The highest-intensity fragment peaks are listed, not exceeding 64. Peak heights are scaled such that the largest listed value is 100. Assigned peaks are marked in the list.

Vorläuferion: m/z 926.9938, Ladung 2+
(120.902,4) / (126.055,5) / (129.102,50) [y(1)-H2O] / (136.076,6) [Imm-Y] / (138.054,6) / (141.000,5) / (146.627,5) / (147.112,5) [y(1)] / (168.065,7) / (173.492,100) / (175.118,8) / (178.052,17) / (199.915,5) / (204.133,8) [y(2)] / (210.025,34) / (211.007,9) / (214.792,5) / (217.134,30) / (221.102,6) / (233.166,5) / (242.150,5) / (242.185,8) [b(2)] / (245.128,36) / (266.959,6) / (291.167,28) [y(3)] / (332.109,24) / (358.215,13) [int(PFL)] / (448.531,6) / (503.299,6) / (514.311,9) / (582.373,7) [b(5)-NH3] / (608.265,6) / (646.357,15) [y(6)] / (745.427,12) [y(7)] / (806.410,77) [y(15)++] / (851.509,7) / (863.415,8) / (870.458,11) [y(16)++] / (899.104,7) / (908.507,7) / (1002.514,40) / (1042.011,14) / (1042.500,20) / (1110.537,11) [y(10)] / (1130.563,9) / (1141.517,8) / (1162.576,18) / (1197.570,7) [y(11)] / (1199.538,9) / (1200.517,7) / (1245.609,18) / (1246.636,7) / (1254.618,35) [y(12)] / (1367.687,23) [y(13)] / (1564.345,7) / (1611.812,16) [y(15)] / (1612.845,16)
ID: LKPFLGSSDYVNQISGK
Estimated probability: 99%
Mods: none | Molecular formula: C84H133N21O26 | Calculated monoisotopic mass: 1851.9731 Da | Explained intensity: 38% | Bond coverage: 11 of 16 | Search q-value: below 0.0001 | From protein: Oxysterol-binding protein-related protein 8 (Osbpl8, B9EJ86) | Residues: 608-624 | Taxon: Mus musculus | Measured neutral mass: 1851.973 Da
Likely interfering peptide: TDDYLDQPC(+57.02)LETINR, 2+, precursor 926.92. Ions: y(1) = 175.12, b(3) = 332.11, y(4) = 503.30, y(8) = 1002.51, y(9) = 1130.56

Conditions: In terms of species, the sample is from Mus musculus. The protease here was trypsin. Data were collected with HCD fragmentation on Orbitrap Fusion Lumos.